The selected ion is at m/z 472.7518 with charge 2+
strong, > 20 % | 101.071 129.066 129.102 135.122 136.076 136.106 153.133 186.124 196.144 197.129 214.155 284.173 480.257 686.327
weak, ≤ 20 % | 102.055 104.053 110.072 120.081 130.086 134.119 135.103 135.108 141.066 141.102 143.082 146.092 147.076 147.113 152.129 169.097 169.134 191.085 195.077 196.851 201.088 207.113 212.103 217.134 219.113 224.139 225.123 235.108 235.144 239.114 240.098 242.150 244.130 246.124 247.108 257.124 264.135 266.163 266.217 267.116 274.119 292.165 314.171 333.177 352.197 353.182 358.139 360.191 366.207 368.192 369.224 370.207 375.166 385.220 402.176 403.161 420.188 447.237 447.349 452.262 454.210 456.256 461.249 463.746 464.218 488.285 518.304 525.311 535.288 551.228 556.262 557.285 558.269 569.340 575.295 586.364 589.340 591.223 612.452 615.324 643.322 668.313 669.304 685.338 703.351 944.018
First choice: QIQQYMK[+6.0201]
Posterior probability: 99%
Could also be: none found
Mods: a heavy SILAC label on K7 | Molecular formula: C35[13C]6H67N11O12S | Precursor mass error: -0.2 ppm | Bond coverage: 5 of 6 | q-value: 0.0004 | Protein match: Heat shock 70 kDa protein 4 (Hspa4, Q61316) | Species: Mus musculus | Precursor neutral mass: 943.489 Da | Stretches of unproven order: Q1-I2
Identified fragments:
101.07	a1
104.05	imm(M)
135.12	y1-H2O
136.08	imm(Y)
136.11	y1-NH3
153.13	y1
214.16	a2
224.14	b2-H2O
225.12	b2-NH3
242.15	b2
257.12	QQ internal
266.16	y2-H2O
284.17	y2
352.20	b3-H2O
353.18	b3-NH3
370.21	b3
420.19	QQY internal
447.24	y3
463.75	precursor-H2O 2+
480.26	b4-H2O
551.23	QQYM internal
557.29	y4-H2O
558.27	y4-NH3
575.30	y4
643.32	b5-H2O
686.33	y5-NH3
703.35	y5

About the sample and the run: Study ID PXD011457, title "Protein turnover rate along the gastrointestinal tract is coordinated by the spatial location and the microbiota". Organism of origin: Mus musculus. Recorded for this sample: treatment: germ-free. Proteins were proteolysed with trypsin. Spectra were acquired by HCD fragmentation.